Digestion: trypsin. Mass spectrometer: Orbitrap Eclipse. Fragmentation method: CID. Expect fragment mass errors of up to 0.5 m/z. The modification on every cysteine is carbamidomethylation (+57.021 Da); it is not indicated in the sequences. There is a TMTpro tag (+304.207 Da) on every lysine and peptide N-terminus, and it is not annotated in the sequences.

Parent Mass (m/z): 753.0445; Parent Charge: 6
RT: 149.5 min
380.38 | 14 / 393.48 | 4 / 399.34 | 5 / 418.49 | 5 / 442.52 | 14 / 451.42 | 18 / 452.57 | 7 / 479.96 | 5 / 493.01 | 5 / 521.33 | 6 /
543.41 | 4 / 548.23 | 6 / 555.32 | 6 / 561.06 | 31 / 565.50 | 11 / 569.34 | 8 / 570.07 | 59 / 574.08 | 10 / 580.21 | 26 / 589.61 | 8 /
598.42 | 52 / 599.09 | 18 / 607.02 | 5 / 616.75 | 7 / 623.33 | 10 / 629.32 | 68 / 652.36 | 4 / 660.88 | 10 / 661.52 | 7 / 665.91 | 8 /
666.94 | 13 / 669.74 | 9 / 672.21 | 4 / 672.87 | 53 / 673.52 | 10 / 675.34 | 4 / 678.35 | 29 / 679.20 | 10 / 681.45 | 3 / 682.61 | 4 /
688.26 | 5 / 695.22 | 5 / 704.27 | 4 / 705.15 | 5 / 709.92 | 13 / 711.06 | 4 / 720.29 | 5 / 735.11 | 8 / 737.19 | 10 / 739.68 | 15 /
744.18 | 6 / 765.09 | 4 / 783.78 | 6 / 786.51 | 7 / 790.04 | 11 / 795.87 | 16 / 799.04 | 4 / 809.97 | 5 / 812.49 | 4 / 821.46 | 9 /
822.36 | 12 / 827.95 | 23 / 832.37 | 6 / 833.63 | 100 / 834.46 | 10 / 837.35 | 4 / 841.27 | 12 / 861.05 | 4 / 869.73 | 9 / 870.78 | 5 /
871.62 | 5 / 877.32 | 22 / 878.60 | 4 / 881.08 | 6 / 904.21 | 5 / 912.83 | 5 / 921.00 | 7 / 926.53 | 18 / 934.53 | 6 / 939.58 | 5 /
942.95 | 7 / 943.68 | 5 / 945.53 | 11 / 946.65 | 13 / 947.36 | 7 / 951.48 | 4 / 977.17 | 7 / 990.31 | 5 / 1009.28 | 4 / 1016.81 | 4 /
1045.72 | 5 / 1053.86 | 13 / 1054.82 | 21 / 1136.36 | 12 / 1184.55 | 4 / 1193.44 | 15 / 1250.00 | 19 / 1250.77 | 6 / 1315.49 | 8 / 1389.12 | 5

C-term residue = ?
Lysine, i.e. K.

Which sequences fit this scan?
1) LFPNSLDQTDM(ox)HGDSEYNIMFGPDICGPGTKK: high
2) LFPNSLDQTDMHGDSEYNIM(ox)FGPDICGPGTKK: very low
The fragments leave the site open.

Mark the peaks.
y2++ at 442.52, y1 at 451.42, y1 isotope at 452.57, b2 at 565.50, y5++ at 570.07, y6++ at 598.42, y7++ at 678.35, y10++ at 841.27, y11++ at 869.73, b14++ at 946.65, b16++ at 1054.82, b17++ at 1136.36, b18++ at 1193.44, b19++ at 1250.00, b20++ at 1315.49